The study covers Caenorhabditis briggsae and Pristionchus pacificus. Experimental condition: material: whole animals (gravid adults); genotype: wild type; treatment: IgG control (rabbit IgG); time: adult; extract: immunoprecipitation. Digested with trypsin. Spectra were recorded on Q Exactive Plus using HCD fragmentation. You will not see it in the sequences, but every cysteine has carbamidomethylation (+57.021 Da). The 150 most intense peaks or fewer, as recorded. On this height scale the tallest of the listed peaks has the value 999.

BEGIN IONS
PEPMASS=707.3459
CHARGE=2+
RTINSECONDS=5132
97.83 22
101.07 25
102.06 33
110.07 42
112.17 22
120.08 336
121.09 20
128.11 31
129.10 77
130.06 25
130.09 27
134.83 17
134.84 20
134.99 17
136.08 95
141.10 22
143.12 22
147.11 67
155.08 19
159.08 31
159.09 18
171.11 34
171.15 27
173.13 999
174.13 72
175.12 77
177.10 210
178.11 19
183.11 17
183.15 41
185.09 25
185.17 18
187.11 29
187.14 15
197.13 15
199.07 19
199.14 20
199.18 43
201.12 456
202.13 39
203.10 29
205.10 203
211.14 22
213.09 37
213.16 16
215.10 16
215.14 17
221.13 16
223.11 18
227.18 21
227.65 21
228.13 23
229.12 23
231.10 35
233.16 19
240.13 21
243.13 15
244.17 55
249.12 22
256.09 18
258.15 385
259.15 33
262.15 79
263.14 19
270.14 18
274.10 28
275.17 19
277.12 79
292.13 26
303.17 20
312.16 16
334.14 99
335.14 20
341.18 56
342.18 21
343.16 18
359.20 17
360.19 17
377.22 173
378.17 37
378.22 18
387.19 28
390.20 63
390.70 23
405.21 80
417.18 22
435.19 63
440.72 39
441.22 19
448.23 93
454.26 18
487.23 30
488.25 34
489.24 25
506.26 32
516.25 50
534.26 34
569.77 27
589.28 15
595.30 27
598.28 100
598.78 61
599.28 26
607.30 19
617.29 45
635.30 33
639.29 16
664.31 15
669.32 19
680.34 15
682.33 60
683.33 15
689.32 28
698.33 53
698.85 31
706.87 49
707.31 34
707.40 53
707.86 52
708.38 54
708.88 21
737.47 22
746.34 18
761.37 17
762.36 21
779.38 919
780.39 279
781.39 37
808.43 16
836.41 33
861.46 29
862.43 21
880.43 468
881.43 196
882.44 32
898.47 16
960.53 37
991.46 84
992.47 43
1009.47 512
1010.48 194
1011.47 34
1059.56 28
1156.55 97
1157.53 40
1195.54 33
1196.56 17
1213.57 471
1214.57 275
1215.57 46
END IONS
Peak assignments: 175.12 y1 +R, 262.15 y2 +S, 448.23 y3 +W, 595.30 y4 +F, 682.33 y5 +S, 779.38 y6 +P, 390.20 y6++, 880.43 y7 +T, 440.72 y7++, 1009.47 y8 +E, 1156.55 y9 +F, 1213.57 y10 +G, 201.12 b2 +SL, 258.15 b3 +G, 405.21 b4 +F, 534.26 b5 +E, 635.30 b6 +T, 664.31 y5-H2O, 761.37 y6-H2O, 762.36 y6-NH3, 991.46 y8-H2O, 569.77 y9-H2O++, 598.28 y10-H2O++, 183.11 b2-H2O, 240.13 b3-H2O, 516.25 b5-H2O, 617.29 b6-H2O, 173.13 a2, 377.22 a4, 506.26 a5, 143.12 internal LG-CO, 171.11 internal LG, 177.10 internal GF-CO, 185.09 internal PS, 203.10 internal ET-CO, 205.10 internal GF, 213.09 internal ET-H2O, 231.10 internal ET, 249.12 internal FE-CO, 277.12 internal FE, 334.14 internal GFE, 378.17 internal FET, 435.19 internal GFET, 102.06 Imm-E, 120.08 Imm-F, 159.09 Imm-W, 121.09 Imm-F iso1, 174.13 a2 iso1, 178.11 internal GF-CO iso1, 202.13 b2 iso1, 259.15 b3 iso1, 335.14 internal GFE iso1, 378.22 a4 iso1, 390.70 y6++ iso1, 441.22 y7++ iso1, 598.78 y10-H2O++ iso1, 599.28 y10-H2O++ iso2, 683.33 y5 iso1, 780.39 y6 iso1, 781.39 y6 iso2, 881.43 y7 iso1, 882.44 y7 iso2, 992.47 y8-H2O iso1, 1010.48 y8 iso1, 1214.57 y10 iso1, 1215.57 y10 iso2
Best match: SLGFETPSFWSR
ID confidence: 99%
Close rivals: nothing close
Modifications: none | Formula: C66H92N16O19 | Monoisotopic mass: 1412.6725 Da | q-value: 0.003 | Protein: Tag-18 (WBGene00097050, A0A2A6BDI6) | Taxon: Pristionchus pacificus | Observed mass: 1412.677 Da | Termini: one end was not made by the enzyme